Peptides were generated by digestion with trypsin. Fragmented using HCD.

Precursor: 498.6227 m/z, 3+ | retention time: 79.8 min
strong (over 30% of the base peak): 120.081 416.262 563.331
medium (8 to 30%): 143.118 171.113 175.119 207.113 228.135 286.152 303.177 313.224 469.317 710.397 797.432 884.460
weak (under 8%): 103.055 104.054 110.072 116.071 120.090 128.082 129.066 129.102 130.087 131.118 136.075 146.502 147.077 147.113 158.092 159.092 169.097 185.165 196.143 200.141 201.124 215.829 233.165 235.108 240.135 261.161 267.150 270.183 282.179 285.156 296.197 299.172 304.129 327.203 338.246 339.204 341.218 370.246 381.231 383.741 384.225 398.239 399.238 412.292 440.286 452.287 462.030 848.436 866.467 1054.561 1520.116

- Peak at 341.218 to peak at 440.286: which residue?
  A gap of 99.068 fits valine (V), residue mass 99.068.

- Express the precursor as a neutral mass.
  Using (m/z − 1.00728) × 3, the mass is 1492.846 Da.

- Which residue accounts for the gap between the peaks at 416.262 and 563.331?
  The observed gap, 147.069, agrees with the residue mass of phenylalanine (F), 147.068.

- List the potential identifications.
  #1 LGGIVGLSSFFLQR: confident

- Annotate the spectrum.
  175.119	y1 +R
303.177	y2 +Q
416.262	y3 +L
563.331	y4 +F
710.397	y5 +F
797.432	y6 +S
884.460	y7 +S
1054.561	y9 +GL
171.113	b2 +LG
228.135	b3 +G
341.218	b4 +I
440.286	b5 +V
158.092	y1-NH3
286.152	y2-NH3
399.238	y3-NH3
143.118	a2
200.141	a3
313.224	a4
412.292	a5
201.124	int. LS
207.113	int. SF-CO
233.165	int. FL-CO
235.108	int. SF
261.161	int. FL
270.183	int. GIV
327.203	int. GGIV
120.081	F immonium

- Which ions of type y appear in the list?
  y1, y2, y3, y4, y5, y6, y7 and y9.

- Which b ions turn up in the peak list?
  b2, b3, b4 and b5.